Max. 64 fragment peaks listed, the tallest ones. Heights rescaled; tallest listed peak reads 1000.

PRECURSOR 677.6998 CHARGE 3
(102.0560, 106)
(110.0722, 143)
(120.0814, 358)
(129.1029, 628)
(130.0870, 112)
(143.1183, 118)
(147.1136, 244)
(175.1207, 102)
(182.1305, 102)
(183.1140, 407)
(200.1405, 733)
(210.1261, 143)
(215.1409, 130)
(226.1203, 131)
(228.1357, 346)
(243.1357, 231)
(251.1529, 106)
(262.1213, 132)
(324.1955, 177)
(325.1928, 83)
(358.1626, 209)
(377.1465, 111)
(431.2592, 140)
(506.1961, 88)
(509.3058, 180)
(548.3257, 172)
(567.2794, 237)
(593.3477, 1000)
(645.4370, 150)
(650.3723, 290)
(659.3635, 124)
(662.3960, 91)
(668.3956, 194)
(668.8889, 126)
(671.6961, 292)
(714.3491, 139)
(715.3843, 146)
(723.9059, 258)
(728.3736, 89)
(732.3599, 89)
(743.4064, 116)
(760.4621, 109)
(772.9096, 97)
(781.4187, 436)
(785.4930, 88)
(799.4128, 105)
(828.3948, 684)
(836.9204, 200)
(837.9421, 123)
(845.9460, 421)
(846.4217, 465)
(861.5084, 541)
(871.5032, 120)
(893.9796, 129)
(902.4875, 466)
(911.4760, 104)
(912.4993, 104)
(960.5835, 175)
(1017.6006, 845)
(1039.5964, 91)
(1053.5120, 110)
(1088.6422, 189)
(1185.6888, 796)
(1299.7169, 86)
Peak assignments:
mz,ion
147.11,y1 +K
645.44,y5
760.46,y6 +D
861.51,y7 +T
431.26,y7 2+
960.58,y8 +V
1017.60,y9 +G
509.31,y9 2+
1088.64,y10 +A
1185.69,y11 +P
593.35,y11 2+
650.37,y12 2+ +N
723.91,y13 2+ +F
781.42,y14 2+ +D
845.95,y15 2+ +E
902.49,y16 2+ +L
228.14,b2 +QV
732.36,b6
129.10,y1-H2O
130.09,y1-NH3
715.38,y13-NH3 2+
772.91,y14-NH3 2+
893.98,y16-NH3 2+
210.13,b2-H2O
324.20,b3-NH3
567.28,b5-H2O
714.35,b6-H2O
828.39,b7-H2O
1053.51,b10-H2O
200.14,a2
671.70,precursor-H2O 3+
215.14,internal LE-CO
226.12,internal PAG
243.14,internal LE
262.12,internal FN
358.16,internal LED
377.15,internal DFN
102.06,immonium E
120.08,immonium F
Interpretation: QVLEDFNPAGVTDEKLKK
Confidence in the match: 99%
Other possibilities: -
Modified residues: none | Formula: C90H147N23O30 | Calculated mass: 2030.0684 Da | Error: +4.5 ppm | Explained intensity: 77% | Cleavages seen: 13 of 17 | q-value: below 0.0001 | Source protein: TolC family protein (C3Y92_01715, A0A4P6HH02) | Order not fixed by the main ion series: Q1-V2, E14-K17

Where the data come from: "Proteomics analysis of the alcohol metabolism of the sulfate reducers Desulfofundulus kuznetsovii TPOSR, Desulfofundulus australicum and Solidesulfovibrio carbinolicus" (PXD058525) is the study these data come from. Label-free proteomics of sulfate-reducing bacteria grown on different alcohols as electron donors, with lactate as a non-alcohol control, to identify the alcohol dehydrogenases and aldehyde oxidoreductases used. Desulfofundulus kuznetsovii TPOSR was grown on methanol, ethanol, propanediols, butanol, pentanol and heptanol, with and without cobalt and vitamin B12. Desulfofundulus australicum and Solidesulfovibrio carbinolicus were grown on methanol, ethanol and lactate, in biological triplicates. The sample: material: cells; genotype: wild type; treatment: electron donor: methanol; dose: 20 mM; medium: sulfate basal medium with cobalt and vitamin B12; time: mid-exponential phase. Proteolysis was carried out with trypsin. Acquisition details: instrument Orbitrap Exploris 480, fragmentation HCD.